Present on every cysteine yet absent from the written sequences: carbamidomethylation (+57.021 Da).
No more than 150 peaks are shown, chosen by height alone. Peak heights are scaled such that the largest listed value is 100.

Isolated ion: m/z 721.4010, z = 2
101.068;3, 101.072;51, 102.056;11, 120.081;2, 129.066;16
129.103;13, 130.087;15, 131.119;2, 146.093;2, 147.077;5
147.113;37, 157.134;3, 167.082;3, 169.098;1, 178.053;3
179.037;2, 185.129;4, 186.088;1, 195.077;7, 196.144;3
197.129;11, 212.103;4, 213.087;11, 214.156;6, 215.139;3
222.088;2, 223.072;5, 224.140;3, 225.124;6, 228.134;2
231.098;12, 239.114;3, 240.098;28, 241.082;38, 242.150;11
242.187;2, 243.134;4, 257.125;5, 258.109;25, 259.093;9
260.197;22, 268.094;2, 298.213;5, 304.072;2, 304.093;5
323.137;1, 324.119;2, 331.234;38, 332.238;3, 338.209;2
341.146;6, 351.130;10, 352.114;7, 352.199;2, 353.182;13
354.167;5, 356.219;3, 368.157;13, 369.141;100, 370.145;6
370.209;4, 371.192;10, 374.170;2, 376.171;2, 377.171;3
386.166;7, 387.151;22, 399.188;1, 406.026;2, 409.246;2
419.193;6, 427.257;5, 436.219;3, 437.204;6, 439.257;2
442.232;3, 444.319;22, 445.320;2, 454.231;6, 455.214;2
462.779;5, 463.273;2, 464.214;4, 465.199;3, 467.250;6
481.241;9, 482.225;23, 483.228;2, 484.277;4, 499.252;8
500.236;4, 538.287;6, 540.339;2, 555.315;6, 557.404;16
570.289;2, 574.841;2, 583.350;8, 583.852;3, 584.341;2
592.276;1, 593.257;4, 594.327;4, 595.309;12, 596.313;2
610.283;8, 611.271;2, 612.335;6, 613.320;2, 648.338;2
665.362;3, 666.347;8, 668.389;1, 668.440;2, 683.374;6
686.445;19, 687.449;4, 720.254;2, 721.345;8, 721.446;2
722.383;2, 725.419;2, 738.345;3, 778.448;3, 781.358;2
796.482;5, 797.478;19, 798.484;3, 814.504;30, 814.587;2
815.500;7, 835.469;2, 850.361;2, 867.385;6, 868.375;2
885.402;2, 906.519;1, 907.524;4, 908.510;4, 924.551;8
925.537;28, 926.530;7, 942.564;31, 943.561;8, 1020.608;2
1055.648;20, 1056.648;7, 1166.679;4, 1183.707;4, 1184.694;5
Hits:
1. EQQ[+0.9840]LQQELLALK - 95%
Modified residues: deamidation on Q3 | Mass error: +3.5 ppm | Explained intensity: 68% | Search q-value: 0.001 | Observed mass: 1440.787 Da | Residues whose order the peaks leave open: E1-Q2
Fragment annotation: 147.113 is y(1) +K | 260.197 is y(2) +L | 331.234 is y(3) +A | 444.319 is y(4) +L | 557.404 is y(5) +L | 686.445 is y(6) +E | 814.504 is y(7) +Q | 942.564 is y(8) +Q | 1055.648 is y(9) +L | 1184.694 is y(10) +Q[+0.9840] | 258.109 is b(2) +EQ | 387.151 is b(3) +Q[+0.9840] | 500.236 is b(4) +L | 885.402 is b(7) +QQE | 129.103 is y(1)-H2O | 130.087 is y(1)-NH3 | 242.187 is y(2)-H2O | 668.440 is y(6)-H2O | 797.478 is y(7)-NH3 | 924.551 is y(8)-H2O | 925.537 is y(8)-NH3 | 462.779 is y(8)-H2O++ | 463.273 is y(8)-NH3++ | 1166.679 is y(10)-H2O | 584.341 is y(10)-NH3++ | 240.098 is b(2)-H2O | 241.082 is b(2)-NH3 | 369.141 is b(3)-H2O | 482.225 is b(4)-H2O | 610.283 is b(5)-H2O | 611.271 is b(5)-NH3 | 738.345 is b(6)-H2O | 867.385 is b(7)-H2O | 868.375 is b(7)-NH3 | 102.056 is a(1) | 157.134 is LA-CO internal | 185.129 is LA internal | 214.156 is LQ-CO internal | 215.139 is Q[+0.9840]L-CO internal | 242.150 is LQ internal | 243.134 is Q[+0.9840]L internal | 257.125 is QQ internal | 298.213 is LLA internal | 338.209 is ELL-H2O internal | 356.219 is ELL internal | 368.157 is QQE-H2O internal | 370.209 is LQQ internal | 371.192 is QQ[+0.9840]L internal | 386.166 is QQE internal | 427.257 is ELLA internal | 484.277 is QELL internal | 499.252 is QQ[+0.9840]LQ internal | 101.072 is imm. Q | 332.238 is y(3) 13C | 370.145 is b(3)-H2O 13C | 445.320 is y(4) 13C | 483.228 is b(4)-H2O 13C | 687.449 is y(6) 13C | 798.484 is y(7)-NH3 13C | 943.561 is y(8) 13C | 1056.648 is y(9) 13C

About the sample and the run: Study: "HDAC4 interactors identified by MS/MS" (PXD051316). Material from Homo sapiens was analysed. Lysates of SK-LMS-1 cells expressing HDAC4-GFP pulled down with GFP-Trap magnetic agarose, eluted in Laemmli buffer, SDS-PAGE, in-gel trypsin digestion, nano UHPLC-MS/MS Top20 DDA, MaxQuant search. Conditions of this sample: strain: SK-LMS-1; material: cell lysate; genotype: HDAC4-GFP expression; treatment: HDAC4-GFP pull-down (GFP-Trap beads); extract: immunoprecipitate, in-gel trypsin digest; method: nano LC-MS/MS, Top20 data-dependent acquisition. The protease here was trypsin. Fragment ions were generated by HCD.